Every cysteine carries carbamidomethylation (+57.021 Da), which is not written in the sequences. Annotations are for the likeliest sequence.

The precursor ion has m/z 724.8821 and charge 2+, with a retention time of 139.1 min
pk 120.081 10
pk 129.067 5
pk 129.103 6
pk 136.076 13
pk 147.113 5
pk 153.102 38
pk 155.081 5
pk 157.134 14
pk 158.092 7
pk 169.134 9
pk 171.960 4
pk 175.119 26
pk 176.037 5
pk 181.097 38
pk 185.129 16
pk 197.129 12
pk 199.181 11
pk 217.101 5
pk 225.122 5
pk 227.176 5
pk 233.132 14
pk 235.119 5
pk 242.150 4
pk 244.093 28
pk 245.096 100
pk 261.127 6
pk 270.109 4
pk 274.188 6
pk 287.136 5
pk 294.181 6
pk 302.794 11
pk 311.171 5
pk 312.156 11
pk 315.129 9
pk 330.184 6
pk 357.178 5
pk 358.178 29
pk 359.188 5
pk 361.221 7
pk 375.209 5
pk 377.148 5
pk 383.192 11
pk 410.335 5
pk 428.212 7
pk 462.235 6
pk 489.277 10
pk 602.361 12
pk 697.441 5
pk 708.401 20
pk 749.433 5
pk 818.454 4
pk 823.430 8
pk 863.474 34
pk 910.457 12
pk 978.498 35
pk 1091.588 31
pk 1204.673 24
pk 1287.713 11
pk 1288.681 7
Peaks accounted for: 175.119 (y1) | 274.188 (y2) | 361.221 (y3) | 489.277 (y4) | 602.361 (y5) | 749.433 (y6) | 863.474 (y7) | 978.498 (y8) | 1091.588 (y9) | 1204.673 (y10) | 245.096 (b2) | 358.178 (b3) | 158.092 (y1-17) | 1287.713 (y11-64) | 181.097 (b2-64) | 294.181 (b3-64) | 217.101 (a2) | 330.184 (a3) | 199.181 (int(II-28)) | 227.176 (int(II)) | 233.132 (int(M[Oxidation]I-28)) | 242.150 (int(LQ)) | 261.127 (int(M[Oxidation]I)) | 377.148 (int(DNF)) | 120.081 (F immonium)
Peptide call: PM[Oxidation]IIDNFLQSVR (confidence 90%)
Modified residues: oxidation on M2
Precursor error: +0.2 ppm
Intensity explained: 59%
Order not shown by the fragments: P1-M2

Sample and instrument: The study's record names Candida albicans and Proteus mirabilis HI4320. The study asks why coinfection of enterocytes with Candida albicans and Proteus mirabilis causes more host cell damage than either microbe alone. For proteomics, P. mirabilis was grown in plain cell culture medium (KBM) or in Candida-conditioned KBM (CCM) for 5 h. Bacterial pellets (proteome) and supernatants (secretome) were analysed to compare hemolysin HpmA abundance. Sample details: strain: HI4320; medium: KBM cell culture medium; treatment: none (unconditioned medium); time: 5 h. Proteolysis was carried out with trypsin. The data come from Q Exactive HF.